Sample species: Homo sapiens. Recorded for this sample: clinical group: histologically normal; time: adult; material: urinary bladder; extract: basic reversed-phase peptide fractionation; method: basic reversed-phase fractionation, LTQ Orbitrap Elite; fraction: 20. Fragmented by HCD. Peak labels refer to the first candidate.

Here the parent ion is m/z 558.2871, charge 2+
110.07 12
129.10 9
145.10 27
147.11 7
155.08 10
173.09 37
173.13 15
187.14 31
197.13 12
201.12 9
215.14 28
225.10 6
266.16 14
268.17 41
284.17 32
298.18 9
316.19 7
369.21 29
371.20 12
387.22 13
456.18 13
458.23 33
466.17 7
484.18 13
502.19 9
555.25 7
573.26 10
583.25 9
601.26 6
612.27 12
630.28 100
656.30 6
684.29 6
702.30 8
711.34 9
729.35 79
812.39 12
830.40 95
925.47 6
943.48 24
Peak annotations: 147.11 [y_1 +K] | 284.17 [y_2 +H] | 371.20 [y_3 +S] | 458.23 [y_4 +S] | 573.26 [y_5 +D] | 630.28 [y_6 +G] | 729.35 [y_7 +V] | 830.40 [y_8 +T] | 943.48 [y_9 +L] | 173.09 [b_2 +AT] | 387.22 [b_4 +LT] | 129.10 [y_1-H2O] | 266.16 [y_2-H2O] | 555.25 [y_5-H2O] | 612.27 [y_6-H2O] | 711.34 [y_7-H2O] | 812.39 [y_8-H2O] | 925.47 [y_9-H2O] | 155.08 [b_2-H2O] | 268.17 [b_3-H2O] | 369.21 [b_4-H2O] | 145.10 [a_2] | 173.13 [int. TV-CO] | 187.14 [int. TL-CO] | 197.13 [int. TL-H2O] | 201.12 [int. TV] | 215.14 [int. TL] | 225.10 [int. SH] | 298.18 [int. TLT-H2O] | 316.19 [int. TLT] | 110.07 [Imm-H]
Candidates, best first: {"ATLTVGDSSHK": "high"}
PTMs: none | Chemical formula: C46H78N14O18 | Calculated mass: 1114.5619 Da | Error: -2.0 ppm | Backbone bonds with an ion: 9 of 10 | Protein match: Extended synaptotagmin-1 (ESYT1, Q9BSJ8) | Residues: 823-833 | Organism: Homo sapiens | Observed mass: 1114.560 Da | Order not fixed by the main ion series: A1-T2